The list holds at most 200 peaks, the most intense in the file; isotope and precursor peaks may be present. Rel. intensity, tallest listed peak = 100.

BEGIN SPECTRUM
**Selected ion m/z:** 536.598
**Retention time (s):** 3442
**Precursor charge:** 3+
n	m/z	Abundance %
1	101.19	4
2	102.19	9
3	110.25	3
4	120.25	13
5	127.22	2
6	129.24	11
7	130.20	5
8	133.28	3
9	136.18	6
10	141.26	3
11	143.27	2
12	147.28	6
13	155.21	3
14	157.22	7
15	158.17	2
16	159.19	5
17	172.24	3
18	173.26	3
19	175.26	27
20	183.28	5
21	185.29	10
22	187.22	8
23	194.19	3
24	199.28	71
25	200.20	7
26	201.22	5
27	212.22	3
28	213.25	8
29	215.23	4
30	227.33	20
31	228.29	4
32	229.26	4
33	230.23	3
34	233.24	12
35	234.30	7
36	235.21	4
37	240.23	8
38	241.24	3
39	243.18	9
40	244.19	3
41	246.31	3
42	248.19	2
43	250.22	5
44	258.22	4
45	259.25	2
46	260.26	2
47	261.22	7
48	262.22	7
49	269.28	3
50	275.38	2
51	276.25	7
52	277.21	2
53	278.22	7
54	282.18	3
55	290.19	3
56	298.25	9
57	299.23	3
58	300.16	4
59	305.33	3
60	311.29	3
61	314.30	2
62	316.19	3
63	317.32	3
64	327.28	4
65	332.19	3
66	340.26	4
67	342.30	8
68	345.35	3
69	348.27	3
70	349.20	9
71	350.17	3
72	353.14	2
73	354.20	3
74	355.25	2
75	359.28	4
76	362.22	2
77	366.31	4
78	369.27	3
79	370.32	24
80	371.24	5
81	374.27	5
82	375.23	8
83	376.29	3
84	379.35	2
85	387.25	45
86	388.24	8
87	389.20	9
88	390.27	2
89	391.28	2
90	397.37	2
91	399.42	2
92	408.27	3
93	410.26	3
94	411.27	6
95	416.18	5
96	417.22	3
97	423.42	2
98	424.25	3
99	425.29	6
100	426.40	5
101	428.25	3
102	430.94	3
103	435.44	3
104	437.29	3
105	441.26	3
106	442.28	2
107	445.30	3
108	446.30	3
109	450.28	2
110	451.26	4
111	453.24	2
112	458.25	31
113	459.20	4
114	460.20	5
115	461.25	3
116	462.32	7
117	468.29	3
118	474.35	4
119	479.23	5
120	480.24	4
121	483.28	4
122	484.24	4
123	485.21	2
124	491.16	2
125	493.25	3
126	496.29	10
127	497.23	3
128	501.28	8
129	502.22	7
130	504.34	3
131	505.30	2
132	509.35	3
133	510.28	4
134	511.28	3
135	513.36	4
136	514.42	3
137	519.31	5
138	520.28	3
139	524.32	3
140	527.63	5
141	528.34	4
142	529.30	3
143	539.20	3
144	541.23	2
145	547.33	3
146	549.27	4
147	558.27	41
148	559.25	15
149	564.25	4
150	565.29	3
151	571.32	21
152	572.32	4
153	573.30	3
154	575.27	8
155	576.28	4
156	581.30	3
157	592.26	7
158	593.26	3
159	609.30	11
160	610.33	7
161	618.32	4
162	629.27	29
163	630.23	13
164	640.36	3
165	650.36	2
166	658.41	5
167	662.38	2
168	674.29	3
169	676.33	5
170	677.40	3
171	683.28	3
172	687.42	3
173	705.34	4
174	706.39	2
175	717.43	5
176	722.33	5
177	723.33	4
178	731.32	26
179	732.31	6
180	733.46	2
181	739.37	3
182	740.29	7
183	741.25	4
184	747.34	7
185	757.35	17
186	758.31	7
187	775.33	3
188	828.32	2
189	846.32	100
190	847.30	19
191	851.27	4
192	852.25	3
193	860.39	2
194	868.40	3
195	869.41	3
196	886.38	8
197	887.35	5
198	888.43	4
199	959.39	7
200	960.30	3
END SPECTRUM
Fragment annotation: 175.26 (y1+), 290.19 (y2+), 387.25 (y3+), 501.28 (y4+), 558.27 (y5+), 629.27 (y6+), 757.35 (y7+), 886.38 (y8+), 375.23 (b3+), 609.30 (b5+), 243.18 (b2-H2O+), 233.24 (a2+), 370.32 (y7-H2O++ or y3-NH3+), 388.24 (y3+ iso1), 559.25 (y5+ iso1), 630.23 (y6+ iso1), 758.31 (y7+ iso1), 887.35 (y8+ iso1)
Peptide matches:
  IFNYALEQAGNPDR, very strong, 99%
Intensity explained: 22%
Bond coverage: 10 of 13
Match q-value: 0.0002
Measured neutral mass: 1606.772 Da
Order taken from the database: I1-N3, Y4-A5

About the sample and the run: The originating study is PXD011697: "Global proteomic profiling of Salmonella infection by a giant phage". Taxon: Salmonella phage SPN3US. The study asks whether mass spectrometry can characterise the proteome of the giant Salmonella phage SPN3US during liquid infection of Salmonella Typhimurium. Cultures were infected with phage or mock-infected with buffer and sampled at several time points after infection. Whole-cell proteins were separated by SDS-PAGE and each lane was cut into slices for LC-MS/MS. Sample details: material: cells; medium: M9CA medium with glucose. Protein digestion was performed with trypsin. Mass spectrometer: Orbitrap Fusion Lumos. Expect fragment mass errors of up to 0.5 m/z.